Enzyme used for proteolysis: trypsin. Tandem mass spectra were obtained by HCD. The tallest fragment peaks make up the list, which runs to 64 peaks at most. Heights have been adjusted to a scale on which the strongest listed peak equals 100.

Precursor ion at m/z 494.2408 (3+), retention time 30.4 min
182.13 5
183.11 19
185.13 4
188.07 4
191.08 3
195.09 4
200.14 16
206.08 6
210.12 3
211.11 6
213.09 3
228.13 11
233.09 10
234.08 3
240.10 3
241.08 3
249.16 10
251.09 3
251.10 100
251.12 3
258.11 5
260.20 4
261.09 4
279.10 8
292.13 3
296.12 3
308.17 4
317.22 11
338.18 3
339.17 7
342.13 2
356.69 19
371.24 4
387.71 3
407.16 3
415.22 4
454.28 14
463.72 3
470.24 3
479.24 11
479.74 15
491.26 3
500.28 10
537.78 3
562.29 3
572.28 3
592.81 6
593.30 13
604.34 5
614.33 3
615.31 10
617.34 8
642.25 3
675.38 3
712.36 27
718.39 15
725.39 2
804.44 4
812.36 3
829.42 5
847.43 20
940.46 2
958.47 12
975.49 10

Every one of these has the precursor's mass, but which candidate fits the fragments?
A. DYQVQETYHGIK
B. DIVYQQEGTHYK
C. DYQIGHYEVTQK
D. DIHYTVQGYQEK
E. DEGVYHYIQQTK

DYQVQETYHGIK, candidate A. Count of matched b and y ions: 10 for A, 1 for B, 3 for C, 0 for D and 0 for E.

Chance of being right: 0.99
Assignments: 195.09 -> int HG, 200.14 -> int QV-CO, 228.13 -> int QV, 240.10 -> int QE-H2O, 251.10 -> a2, 258.11 -> int QE, 260.20 -> y2, 261.09 -> b2-H2O, 279.10 -> b2, 292.13 -> int YQ, 308.17 -> int HGI, 317.22 -> y3, 407.16 -> b3, 415.22 -> y7-H2O^2+, 454.28 -> y4, 479.24 -> y8-H2O^2+, 479.74 -> y8-NH3^2+, 537.78 -> y9^2+, 592.81 -> y10-H2O^2+, 593.30 -> y10-NH3^2+, 617.34 -> y5, 718.39 -> y6, 829.42 -> y7-H2O, 847.43 -> y7, 958.47 -> y8-NH3, 975.49 -> y8